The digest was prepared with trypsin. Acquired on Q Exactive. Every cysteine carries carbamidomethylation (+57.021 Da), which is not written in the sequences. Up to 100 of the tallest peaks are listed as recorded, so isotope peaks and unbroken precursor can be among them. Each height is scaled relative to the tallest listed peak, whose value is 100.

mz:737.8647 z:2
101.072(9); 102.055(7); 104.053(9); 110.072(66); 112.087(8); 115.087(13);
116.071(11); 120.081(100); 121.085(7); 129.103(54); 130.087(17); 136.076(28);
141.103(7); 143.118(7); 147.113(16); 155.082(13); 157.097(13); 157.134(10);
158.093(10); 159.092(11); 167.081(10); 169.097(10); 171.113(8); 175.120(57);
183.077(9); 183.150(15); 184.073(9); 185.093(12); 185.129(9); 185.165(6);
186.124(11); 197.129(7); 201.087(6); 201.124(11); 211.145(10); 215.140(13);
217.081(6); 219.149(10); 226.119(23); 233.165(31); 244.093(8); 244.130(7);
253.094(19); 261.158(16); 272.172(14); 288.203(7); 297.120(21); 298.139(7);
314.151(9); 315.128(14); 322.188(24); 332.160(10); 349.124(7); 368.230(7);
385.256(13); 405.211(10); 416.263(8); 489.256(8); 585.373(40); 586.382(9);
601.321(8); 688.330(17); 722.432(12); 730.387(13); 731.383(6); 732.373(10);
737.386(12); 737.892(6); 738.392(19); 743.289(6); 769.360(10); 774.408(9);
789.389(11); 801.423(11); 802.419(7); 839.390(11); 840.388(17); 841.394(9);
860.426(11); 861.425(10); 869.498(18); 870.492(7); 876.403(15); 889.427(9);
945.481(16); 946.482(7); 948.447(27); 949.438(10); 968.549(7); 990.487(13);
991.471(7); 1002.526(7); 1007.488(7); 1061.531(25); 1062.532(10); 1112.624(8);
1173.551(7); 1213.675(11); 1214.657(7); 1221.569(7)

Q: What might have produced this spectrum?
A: EANVLSEMSEPIR
How sure: high, 99%
Other possibilities: -

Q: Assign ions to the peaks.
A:
a1+ 102.055
imm. M 104.053
imm. R-NH3 112.087
y1-NH3+ 158.093
y1+ 175.120
b2-H2O+ 183.077
b2+ 201.087
y2+ 288.203
b3-H2O+ 297.120
b3+ 315.128
y3-NH3+ 368.230
y3+ 385.256
y6+ 732.373
y8+ 948.447
y9+ 1061.531
y9+ M+1 1062.532

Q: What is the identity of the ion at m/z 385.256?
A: You are looking at y3+ at m/z 385.256, which corresponds to the last 3 residues (PIR), charge 1+.